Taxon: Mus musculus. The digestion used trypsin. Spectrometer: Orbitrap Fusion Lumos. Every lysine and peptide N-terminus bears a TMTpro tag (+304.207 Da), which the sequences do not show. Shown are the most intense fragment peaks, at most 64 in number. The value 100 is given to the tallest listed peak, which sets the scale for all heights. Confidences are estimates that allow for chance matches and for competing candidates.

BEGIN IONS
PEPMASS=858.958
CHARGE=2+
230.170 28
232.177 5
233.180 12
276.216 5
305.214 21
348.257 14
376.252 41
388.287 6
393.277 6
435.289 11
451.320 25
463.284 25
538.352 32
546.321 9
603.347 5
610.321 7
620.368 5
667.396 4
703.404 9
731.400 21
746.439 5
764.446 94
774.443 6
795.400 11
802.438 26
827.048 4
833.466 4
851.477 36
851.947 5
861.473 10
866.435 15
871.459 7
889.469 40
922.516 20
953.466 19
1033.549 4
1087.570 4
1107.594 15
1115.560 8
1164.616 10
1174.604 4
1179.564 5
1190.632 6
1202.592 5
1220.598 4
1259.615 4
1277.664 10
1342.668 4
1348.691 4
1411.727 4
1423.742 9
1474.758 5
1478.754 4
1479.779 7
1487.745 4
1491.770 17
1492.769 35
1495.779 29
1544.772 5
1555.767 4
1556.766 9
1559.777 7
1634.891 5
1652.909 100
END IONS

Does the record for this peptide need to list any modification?
Yep: oxidation on M3.

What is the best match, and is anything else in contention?
ASM[Oxidation]GQASPESK [confident, 99%]

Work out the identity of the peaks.
305.214 tag ion, 348.257 a1, 376.252 b1, 435.289 a2, 451.320 y1, 463.284 b2, 538.352 y2, 546.321 b3-CH4SO, 610.321 b3, 667.396 y3, 731.400 b5-CH4SO, 746.439 y4-H2O, 764.446 y4, 795.400 b5, 802.438 b6-CH4SO, 833.466 y5-H2O, 851.477 y5, 866.435 b6, 889.469 b7-CH4SO, 922.516 y6, 953.466 b7, 1033.549 y7-NH3, 1107.594 y8, 1115.560 b9-CH4SO, 1179.564 b9, 1190.632 y9-CH4SO, 1202.592 b10-CH4SO, 1277.664 y10-CH4SO

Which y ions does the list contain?
y1, y2, y3, y4, y5, y6 and y8.